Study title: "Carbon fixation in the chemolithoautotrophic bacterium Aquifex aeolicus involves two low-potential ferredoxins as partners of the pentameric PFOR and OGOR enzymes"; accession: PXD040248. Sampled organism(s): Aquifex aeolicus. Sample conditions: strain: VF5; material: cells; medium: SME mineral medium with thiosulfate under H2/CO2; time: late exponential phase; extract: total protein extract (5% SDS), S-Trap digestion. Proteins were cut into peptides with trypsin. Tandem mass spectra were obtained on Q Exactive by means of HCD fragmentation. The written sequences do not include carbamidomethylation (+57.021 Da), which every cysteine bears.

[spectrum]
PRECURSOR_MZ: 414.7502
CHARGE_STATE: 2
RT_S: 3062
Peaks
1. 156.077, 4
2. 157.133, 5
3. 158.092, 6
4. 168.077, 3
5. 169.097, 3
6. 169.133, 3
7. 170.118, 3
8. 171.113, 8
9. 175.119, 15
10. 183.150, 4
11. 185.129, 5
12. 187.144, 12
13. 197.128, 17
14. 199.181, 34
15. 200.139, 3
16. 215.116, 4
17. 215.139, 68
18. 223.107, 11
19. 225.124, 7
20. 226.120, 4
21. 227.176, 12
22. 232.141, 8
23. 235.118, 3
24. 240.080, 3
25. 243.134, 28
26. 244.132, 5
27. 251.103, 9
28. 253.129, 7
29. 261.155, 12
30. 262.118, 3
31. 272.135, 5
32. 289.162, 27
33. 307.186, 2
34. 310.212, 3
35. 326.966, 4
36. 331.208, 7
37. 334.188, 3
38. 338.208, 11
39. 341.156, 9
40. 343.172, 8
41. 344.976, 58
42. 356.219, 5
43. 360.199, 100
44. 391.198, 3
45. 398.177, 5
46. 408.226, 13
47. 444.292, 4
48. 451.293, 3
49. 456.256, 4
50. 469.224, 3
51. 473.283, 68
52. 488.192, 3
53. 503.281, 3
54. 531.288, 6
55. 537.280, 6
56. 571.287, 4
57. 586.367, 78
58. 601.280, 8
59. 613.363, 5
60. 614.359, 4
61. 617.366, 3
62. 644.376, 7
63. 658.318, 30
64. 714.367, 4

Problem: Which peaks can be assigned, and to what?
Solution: 175.119 (y1); 232.141 (y2); 289.162 (y3); 360.199 (y4); 473.283 (y5); 586.367 (y6); 243.134 (b2); 356.219 (b3); 158.092 (y1-NH3); 215.116 (y2-NH3); 272.135 (y3-NH3); 343.172 (y4-NH3); 456.256 (y5-NH3); 225.124 (b2-H2O); 338.208 (b3-H2O); 451.293 (b4-H2O); 215.139 (a2); 157.133 (internal IA-CO); 185.129 (internal IA); 199.181 (internal IL-CO); 227.176 (internal IL)

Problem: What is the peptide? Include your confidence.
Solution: EILIAGGR
Match probability: 99%

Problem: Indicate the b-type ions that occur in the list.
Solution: b2 and b3.

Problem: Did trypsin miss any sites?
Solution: None were missed.

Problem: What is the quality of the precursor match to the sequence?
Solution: Error in ppm: -0.8 (calculated m/z 414.7505).

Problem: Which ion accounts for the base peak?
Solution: The annotation at m/z 360.199 is y4, which stands for the last 4 residues (AGGR), charge 1+.